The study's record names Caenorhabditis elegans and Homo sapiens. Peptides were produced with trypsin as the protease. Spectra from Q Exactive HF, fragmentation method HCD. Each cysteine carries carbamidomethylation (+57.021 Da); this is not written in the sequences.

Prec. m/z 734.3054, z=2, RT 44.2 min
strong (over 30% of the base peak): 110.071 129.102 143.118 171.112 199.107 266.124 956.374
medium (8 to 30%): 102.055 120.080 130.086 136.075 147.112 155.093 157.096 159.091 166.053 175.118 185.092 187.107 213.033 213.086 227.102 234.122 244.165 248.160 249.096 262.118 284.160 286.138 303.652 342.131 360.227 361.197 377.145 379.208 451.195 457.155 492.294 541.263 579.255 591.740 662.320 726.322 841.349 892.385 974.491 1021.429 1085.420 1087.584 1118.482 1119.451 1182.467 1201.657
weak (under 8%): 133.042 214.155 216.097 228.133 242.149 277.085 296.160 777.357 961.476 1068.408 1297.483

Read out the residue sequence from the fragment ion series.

From precursor m/z 734.3054 and charge 2+, the neutral mass comes to 1466.596 Da.

Stepping through the y ions from the C-terminus, beginning from water plus a proton (19.018):
y1 166.053: +147.035 = M(+15.99)
y3 451.195: +285.142 = maybe E + R, or V + W; order not shown
y4 579.255: +128.060 = Q
y5 726.322: +147.067 = F
y6 841.349: +115.027 = D
y7 956.374: +115.025 = D
y8 1085.420: +129.046 = E
y9 1182.467: +97.047 = P
Spacing between the final y ion and MH+: 285.14 = maybe E + R, or V + W; order not shown

b ions in order from the N-terminus, measured from a proton (1.007):
b2 171.112: +170.105 = maybe A + V, or G + L/I; order not shown
b3 286.138: +115.026 = D

These singly charged ions give only part of the sequence: [170.105 Da]DPEDDFQ[285.142 Da]M[Oxidation].

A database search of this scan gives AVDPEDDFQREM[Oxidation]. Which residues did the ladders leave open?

AV weighs 170.106, for the gap of 170.105.
RE weighs 285.144, for the gap of 285.142.
Total: 1466.598 Da calculated, 1466.596 Da from the precursor.

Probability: 0.99
Labelled peaks: [(166.053, "y1"), (451.195, "y3"), (579.255, "y4"), (726.322, "y5"), (841.349, "y6"), (956.374, "y7"), (1085.420, "y8"), (1182.467, "y9"), (591.740, "y9^2"), (171.112, "b2"), (286.138, "b3"), (277.085, "y2-H2O"), (662.320, "y5-CH4SO"), (143.118, "a2"), (342.131, "int DPE"), (457.155, "int DPED"), (102.055, "imm(E)"), (120.080, "imm(F)")]